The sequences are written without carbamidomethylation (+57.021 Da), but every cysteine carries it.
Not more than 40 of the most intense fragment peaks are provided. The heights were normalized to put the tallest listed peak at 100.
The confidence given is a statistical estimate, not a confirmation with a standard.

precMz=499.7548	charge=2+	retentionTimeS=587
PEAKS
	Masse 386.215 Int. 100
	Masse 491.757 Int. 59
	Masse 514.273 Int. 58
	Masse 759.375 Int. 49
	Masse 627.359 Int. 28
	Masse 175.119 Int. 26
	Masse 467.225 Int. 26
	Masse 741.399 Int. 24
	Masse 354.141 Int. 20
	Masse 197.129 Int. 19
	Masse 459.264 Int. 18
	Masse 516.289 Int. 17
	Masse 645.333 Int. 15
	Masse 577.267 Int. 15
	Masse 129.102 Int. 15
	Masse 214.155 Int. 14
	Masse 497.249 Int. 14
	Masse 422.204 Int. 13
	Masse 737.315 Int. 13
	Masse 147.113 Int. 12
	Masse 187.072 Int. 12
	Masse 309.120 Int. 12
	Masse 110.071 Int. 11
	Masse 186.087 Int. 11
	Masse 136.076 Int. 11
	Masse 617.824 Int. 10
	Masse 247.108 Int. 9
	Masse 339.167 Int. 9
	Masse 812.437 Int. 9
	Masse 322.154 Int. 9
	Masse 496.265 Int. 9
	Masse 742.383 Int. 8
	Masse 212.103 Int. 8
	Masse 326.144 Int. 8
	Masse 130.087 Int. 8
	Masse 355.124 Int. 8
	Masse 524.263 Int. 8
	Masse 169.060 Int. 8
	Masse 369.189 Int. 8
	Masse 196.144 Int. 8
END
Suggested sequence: EGANIQPNR (0.99)
Precursor mass error: +0.9 ppm | Intensity explained: 50% | Taxon: Mus musculus | Measured neutral mass: 997.495 Da
Annotation: 169.06 (b2-H2O), 175.12 (y1), 186.09 (internal AN), 187.07 (b2), 212.10 (internal PN), 354.14 (b4-H2O), 355.12 (b4-NH3), 369.19 (y3-NH3), 386.22 (y3), 467.23 (b5-H2O), 496.27 (y4-H2O), 497.25 (y4-NH3), 514.27 (y4), 627.36 (y5), 741.40 (y6), 812.44 (y7)

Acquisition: Organism: Mus musculus. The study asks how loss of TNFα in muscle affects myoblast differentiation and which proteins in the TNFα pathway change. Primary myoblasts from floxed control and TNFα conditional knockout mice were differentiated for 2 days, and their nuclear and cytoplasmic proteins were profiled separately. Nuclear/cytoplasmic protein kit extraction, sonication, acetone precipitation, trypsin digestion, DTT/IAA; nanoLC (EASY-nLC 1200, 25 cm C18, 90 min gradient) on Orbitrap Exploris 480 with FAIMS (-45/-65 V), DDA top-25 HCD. Conditions of this sample: material: primary myoblasts; genotype: floxed control (Tnf flox); time: 2 days differentiation; extract: cytoplasmic protein fraction. Peptides were generated by digestion with trypsin. The spectra come from Orbitrap Exploris 480, and fragmentation was by HCD.